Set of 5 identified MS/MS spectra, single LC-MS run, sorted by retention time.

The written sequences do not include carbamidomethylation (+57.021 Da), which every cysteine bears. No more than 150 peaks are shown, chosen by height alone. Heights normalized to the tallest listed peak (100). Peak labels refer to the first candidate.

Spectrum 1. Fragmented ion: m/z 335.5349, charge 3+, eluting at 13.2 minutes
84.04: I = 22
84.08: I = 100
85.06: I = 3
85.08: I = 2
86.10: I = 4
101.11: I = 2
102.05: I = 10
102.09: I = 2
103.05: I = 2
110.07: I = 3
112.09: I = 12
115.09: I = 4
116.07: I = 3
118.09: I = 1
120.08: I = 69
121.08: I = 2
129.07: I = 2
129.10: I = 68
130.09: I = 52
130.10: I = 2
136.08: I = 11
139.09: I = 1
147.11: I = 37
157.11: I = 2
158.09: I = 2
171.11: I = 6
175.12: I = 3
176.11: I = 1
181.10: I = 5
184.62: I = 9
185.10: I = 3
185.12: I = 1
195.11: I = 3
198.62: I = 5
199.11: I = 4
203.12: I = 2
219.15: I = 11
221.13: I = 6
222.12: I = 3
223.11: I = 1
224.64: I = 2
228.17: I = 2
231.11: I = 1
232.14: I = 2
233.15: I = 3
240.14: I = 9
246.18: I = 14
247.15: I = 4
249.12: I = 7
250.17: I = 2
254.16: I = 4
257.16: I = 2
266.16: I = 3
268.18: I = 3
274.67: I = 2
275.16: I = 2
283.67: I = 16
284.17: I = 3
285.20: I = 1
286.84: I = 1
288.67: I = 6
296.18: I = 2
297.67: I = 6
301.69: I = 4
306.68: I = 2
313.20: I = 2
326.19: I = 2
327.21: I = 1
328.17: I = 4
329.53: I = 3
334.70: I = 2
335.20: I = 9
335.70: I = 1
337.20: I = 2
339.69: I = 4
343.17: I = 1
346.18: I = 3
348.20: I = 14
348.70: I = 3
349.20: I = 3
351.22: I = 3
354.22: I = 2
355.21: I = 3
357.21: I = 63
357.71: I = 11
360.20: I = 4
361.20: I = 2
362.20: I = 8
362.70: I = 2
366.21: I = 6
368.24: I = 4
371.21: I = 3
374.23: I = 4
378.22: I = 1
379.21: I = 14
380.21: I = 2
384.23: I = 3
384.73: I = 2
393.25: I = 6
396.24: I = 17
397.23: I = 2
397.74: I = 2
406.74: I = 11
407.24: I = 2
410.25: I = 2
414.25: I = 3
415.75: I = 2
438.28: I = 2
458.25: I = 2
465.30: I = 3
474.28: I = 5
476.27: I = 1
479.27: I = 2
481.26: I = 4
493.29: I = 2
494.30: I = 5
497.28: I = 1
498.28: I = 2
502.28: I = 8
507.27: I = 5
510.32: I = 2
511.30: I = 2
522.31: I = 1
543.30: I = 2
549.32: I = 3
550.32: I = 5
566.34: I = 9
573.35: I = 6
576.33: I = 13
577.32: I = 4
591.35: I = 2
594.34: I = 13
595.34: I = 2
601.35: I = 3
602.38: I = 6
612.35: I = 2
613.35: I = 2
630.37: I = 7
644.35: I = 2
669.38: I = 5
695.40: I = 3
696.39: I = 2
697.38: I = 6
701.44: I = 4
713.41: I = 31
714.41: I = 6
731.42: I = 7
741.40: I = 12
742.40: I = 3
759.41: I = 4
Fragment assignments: 147.11 y(1), 246.18 y(2), 393.25 y(3), 494.30 y(4), 591.35 y(5), 296.18 y(5)^2, 374.23 y(6)^2, 438.28 y(7)^2, 414.25 b(3), 511.30 b(4), 612.35 b(5), 759.41 b(6), 129.10 y(1)-H2O, 130.09 y(1)-NH3, 228.17 y(2)-H2O, 240.14 b(2)-H2O, 396.24 b(3)-H2O, 198.62 b(3)-H2O^2, 493.29 b(4)-H2O, 247.15 b(4)-H2O^2, 594.34 b(5)-H2O, 297.67 b(5)-H2O^2, 741.40 b(6)-H2O, 371.21 b(6)-H2O^2, 102.05 a(1), 731.42 a(6), 329.53 precursor-H2O^3, 328.17 int(PTF-H2O), 337.20 int(RPT-H2O), 346.18 int(PTF), 355.21 int(RPT), 502.28 int(RPTF), 84.04 imm E-H2O, 84.08 imm K-NH3, 101.11 imm K, 112.09 imm R-NH3, 120.08 imm F, 85.08 imm K-NH3 isotope, 121.08 imm F isotope, 130.10 y(1)-H2O isotope, 595.34 b(5)-H2O isotope, 742.40 b(6)-H2O isotope
Sequence: EKRPTFVK
Estimated probability: 99%
Monoisotopic mass: 1003.5815 Da
Precursor error: +1.4 ppm
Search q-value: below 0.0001
Order not shown by the fragments: none

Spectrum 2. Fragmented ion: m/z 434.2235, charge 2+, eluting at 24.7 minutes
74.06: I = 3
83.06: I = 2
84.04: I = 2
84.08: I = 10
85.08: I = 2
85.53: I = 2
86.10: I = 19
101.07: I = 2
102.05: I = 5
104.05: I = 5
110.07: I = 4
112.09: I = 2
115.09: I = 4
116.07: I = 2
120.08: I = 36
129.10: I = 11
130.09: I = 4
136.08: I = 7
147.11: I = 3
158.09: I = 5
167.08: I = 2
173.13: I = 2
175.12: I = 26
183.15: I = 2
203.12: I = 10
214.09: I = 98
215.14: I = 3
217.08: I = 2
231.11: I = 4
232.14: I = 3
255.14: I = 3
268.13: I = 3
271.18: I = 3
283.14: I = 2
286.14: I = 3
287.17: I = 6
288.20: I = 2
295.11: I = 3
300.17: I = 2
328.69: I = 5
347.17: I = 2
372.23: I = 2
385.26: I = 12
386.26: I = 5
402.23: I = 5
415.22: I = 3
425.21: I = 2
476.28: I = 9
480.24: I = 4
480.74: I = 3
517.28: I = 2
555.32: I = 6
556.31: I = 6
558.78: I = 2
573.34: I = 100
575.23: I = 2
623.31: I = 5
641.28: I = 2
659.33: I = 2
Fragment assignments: 175.12 y(1), 288.20 y(2), 476.28 y(4), 573.34 y(5), 287.17 y(5)^2, 295.11 b(2), 158.09 y(1)-NH3, 271.18 y(2)-NH3, 372.23 y(3)-NH3, 555.32 y(5)-H2O, 556.31 y(5)-NH3, 231.11 b(2)-CH4SO, 402.23 precursor-CH4SO^2, 215.14 int(TL), 268.13 int(PST-H2O), 286.14 int(PST), 74.06 imm T, 86.10 imm L/I, 104.05 imm M, 112.09 imm R-NH3, 120.08 imm F
Sequence: FM[+15.9949]PSTLR
Estimated probability: 99%
Monoisotopic mass: 866.4320 Da
Precursor error: +0.5 ppm
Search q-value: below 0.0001
Order not shown by the fragments: F1-M2, S4-T5

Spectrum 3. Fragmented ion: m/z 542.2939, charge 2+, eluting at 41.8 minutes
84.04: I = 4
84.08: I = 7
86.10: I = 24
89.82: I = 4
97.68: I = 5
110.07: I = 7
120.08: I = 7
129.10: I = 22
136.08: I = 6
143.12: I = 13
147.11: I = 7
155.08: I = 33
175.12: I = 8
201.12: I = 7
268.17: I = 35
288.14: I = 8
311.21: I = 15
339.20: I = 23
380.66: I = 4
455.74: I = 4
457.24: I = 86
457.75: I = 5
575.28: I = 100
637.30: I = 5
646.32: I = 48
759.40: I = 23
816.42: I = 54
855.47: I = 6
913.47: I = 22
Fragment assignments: 175.12 y(1), 575.28 y(5), 288.14 y(5)^2, 646.32 y(6), 759.40 y(7), 816.42 y(8), 913.47 y(9), 457.24 y(9)^2, 268.17 b(3), 143.12 a(2), 155.08 int(PG), 339.20 int(PGLA), 84.04 imm E-H2O, 86.10 imm L/I
Sequence: GLPGLAPESSR
Estimated probability: 99%
Monoisotopic mass: 1082.5720 Da
Precursor error: +1.1 ppm
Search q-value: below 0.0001
Order not shown by the fragments: G1-L2, P7-S10

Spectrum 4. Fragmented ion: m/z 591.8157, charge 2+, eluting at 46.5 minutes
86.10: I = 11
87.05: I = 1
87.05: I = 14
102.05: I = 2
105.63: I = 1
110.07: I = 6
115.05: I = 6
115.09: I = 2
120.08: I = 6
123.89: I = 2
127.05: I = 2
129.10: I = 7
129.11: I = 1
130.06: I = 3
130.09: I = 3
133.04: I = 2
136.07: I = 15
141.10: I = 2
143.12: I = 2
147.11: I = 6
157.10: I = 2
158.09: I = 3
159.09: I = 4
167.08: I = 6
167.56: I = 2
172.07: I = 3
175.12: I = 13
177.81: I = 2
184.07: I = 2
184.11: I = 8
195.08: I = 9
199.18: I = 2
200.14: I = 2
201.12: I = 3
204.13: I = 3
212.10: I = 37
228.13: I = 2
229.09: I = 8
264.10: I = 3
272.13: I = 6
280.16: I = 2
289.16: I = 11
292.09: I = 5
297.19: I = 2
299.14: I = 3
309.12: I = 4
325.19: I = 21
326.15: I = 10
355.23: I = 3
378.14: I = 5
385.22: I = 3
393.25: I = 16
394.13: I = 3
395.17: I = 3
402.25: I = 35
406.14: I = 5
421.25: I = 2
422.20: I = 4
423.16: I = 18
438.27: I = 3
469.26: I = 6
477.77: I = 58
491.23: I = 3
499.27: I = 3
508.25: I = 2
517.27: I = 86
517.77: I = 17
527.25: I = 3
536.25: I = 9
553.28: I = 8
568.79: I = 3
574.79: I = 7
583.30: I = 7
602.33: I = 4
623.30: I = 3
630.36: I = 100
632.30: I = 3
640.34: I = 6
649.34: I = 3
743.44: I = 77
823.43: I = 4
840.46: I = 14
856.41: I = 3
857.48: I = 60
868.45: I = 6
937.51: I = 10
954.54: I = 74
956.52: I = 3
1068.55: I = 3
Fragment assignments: 175.12 y(1), 289.16 y(2), 402.25 y(3), 517.27 y(4), 630.36 y(5), 743.44 y(6), 857.48 y(7), 954.54 y(8), 477.77 y(8)^2, 115.05 b(2), 229.09 b(3), 326.15 b(4), 158.09 y(1)-NH3, 272.13 y(2)-NH3, 385.22 y(3)-NH3, 840.46 y(7)-NH3, 937.51 y(8)-NH3, 469.26 y(8)-NH3^2, 309.12 b(4)-NH3, 423.16 b(5)-NH3, 536.25 b(6)-NH3, 87.05 a(2), 583.30 precursor-NH3^2, 172.07 int(GN), 184.11 int(NP-CO), 212.10 int(NP), 228.13 int(NL), 325.19 int(PNL), 438.27 int(PNLI), 86.10 imm L/I
Sequence: GGNPNLIDINR
Estimated probability: 99%
Monoisotopic mass: 1181.6153 Da
Precursor error: +1.3 ppm
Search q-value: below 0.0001
Order not shown by the fragments: none

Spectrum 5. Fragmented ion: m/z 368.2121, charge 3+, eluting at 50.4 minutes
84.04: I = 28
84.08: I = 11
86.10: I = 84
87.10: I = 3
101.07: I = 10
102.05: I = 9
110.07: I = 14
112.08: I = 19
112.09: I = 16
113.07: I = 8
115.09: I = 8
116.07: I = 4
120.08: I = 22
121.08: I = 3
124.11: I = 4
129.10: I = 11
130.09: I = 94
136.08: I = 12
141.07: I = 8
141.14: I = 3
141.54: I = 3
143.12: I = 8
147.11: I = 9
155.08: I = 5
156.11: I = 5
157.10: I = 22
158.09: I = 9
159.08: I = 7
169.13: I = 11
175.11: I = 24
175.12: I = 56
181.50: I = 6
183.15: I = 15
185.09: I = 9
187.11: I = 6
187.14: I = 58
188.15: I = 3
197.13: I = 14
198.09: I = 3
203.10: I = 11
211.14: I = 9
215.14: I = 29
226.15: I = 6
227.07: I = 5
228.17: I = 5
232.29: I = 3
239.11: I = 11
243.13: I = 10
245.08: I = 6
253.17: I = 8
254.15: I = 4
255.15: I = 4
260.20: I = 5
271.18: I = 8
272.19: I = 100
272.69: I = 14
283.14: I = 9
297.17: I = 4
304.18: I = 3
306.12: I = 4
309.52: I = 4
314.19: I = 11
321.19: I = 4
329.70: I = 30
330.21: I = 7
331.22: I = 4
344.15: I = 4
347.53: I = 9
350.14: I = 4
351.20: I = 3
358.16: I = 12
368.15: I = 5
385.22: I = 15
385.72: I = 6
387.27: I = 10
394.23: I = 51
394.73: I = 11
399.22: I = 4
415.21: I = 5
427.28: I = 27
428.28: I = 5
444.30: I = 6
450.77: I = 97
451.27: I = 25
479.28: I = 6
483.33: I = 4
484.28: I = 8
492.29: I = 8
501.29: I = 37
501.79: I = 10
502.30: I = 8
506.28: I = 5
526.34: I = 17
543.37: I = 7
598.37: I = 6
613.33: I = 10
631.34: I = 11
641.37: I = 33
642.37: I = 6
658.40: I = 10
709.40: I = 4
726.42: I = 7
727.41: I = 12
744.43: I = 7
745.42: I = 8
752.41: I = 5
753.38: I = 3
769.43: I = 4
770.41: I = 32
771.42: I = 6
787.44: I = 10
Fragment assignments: 175.12 y(1), 331.22 y(2), 444.30 y(3), 543.37 y(4), 272.19 y(4)^2, 658.40 y(5), 329.70 y(5)^2, 787.44 y(6), 394.23 y(6)^2, 450.77 y(7)^2, 501.29 y(8)^2, 203.10 b(2), 158.09 y(1)-NH3, 314.19 y(2)-NH3, 427.28 y(3)-NH3, 526.34 y(4)-NH3, 641.37 y(5)-NH3, 321.19 y(5)-NH3^2, 769.43 y(6)-H2O, 770.41 y(6)-NH3, 385.22 y(6)-H2O^2, 492.29 y(8)-H2O^2, 185.09 b(2)-H2O, 175.11 a(2), 187.14 int(TL-CO), 197.13 int(TL-H2O), 215.14 int(TL), 227.07 int(ED-H2O), 243.13 int(LE), 245.08 int(ED), 344.15 int(EDV), 358.16 int(LED), 84.04 imm E-H2O, 86.10 imm L/I, 102.05 imm E, 112.09 imm R-NH3, 87.10 imm L/I isotope, 272.69 y(4)^2 isotope, 330.21 y(5)^2 isotope, 394.73 y(6)^2 isotope, 428.28 y(3)-NH3 isotope, 451.27 y(7)^2 isotope, 501.79 y(8)^2 isotope, 502.30 y(8)^2 2nd isotope, 642.37 y(5)-NH3 isotope, 771.42 y(6)-NH3 isotope
Sequence: TTLEDVLRR
Estimated probability: 99%
Monoisotopic mass: 1101.6142 Da
Precursor error: +0.2 ppm
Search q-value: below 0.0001
Order not shown by the fragments: none

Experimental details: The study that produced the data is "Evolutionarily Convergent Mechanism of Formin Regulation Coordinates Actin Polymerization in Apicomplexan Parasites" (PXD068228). The biological source of the sample is Toxoplasma gondii ME49. Sample conditions: strain: ME49; extract: in-gel tryptic digest. Digestion enzyme: trypsin. Data acquired on Orbitrap Eclipse.